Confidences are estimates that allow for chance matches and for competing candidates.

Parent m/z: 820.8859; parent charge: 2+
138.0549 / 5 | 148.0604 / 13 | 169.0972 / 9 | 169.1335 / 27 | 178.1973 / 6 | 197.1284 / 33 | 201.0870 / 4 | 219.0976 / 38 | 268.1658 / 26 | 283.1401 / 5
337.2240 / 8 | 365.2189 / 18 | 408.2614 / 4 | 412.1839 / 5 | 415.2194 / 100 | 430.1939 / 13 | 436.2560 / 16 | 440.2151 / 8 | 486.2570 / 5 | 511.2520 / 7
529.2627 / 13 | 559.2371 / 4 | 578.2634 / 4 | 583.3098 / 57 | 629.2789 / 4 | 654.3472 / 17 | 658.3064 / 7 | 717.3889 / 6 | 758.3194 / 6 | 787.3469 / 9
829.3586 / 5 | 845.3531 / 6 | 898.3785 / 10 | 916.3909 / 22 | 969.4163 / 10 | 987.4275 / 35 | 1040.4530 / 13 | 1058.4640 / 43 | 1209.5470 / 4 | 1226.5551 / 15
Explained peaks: 148.06: y(1) +E | 219.10: y(2) +A | 415.22: y(4) +PV | 486.26: y(5) +A | 583.31: y(6) +P | 654.35: y(7) +A | 430.19: b(5) | 529.26: b(6) +V | 658.31: b(7) +E | 787.35: b(8) +E | 916.39: b(9) +E | 987.43: b(10) +A | 1058.46: b(11) +A | 1226.56: b(13) +PA | 201.09: y(2)-H2O | 283.14: b(4)-H2O | 412.18: b(5)-H2O | 511.25: b(6)-H2O | 898.38: b(9)-H2O | 969.42: b(10)-H2O | 1040.45: b(11)-H2O | 169.10: internal AP | 169.13: internal PV-CO | 197.13: internal PV | 268.17: internal APV | 365.22: internal PAPV | 436.26: internal PAPVA
Possible identities:
- AASAEVEEEAAPAPVAE	confident, 99%
Molecular formula: C69H109N17O29; Calculated mass: 1639.7577 Da; Cleavages seen: 11 of 16; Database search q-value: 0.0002; Observed mass: 1639.757 Da; Residues the ladder does not order: A1-E5, P14-V15

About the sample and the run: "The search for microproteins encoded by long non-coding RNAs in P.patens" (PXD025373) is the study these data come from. Biological source: Physcomitrium patens. Sample details: material: gametophore; extract: endogenous peptides. No protease was used to prepare these peptides. Acquisition: HCD on Q Exactive HF.